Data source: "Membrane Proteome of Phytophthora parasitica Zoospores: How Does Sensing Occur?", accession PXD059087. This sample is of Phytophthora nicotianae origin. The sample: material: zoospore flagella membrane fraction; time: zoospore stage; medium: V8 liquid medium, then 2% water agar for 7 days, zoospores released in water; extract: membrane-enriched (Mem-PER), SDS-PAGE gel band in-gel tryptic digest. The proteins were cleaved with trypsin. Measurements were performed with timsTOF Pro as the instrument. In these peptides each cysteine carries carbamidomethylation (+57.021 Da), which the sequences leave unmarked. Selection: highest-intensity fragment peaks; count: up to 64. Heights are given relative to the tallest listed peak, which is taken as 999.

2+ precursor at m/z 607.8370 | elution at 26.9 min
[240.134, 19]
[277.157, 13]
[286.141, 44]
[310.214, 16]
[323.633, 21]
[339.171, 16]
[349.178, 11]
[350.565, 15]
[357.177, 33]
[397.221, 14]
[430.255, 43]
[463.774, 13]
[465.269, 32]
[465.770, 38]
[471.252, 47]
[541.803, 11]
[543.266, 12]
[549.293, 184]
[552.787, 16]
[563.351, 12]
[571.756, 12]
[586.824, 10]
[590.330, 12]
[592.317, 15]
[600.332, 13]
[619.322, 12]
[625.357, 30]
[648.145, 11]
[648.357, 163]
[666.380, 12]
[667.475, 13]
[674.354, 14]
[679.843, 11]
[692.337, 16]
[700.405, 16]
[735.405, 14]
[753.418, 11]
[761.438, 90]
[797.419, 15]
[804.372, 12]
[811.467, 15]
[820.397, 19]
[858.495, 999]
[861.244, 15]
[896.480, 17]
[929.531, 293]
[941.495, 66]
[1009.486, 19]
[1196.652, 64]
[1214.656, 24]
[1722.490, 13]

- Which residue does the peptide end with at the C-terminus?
  Lysine (K)

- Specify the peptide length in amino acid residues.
  12 residues.

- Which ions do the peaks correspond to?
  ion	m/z
b3	286.14
internal PIV	310.21
b4-H2O	339.17
y3	349.18
b4	357.18
y9++	465.27
y5	549.29
internal PIVSLD	625.36
y6	648.36
b7	666.38
b8-H2O	735.41
b8	753.42
y7	761.44
y8	858.50
y9	929.53
precursor	1214.66

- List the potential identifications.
  * EGVAPIVSLDSK (99%)

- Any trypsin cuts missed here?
  Count: 0.

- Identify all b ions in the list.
  b3, b4, b7 and b8.

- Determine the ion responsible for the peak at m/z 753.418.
  The peak at m/z 753.418 comes from b8, that is, the first 8 residues (EGVAPIVS), charge 1+.

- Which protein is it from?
  Uncharacterized protein (L914_17635, W2MGI8), residues 425 to 436; number of other genes with the same peptide: 3.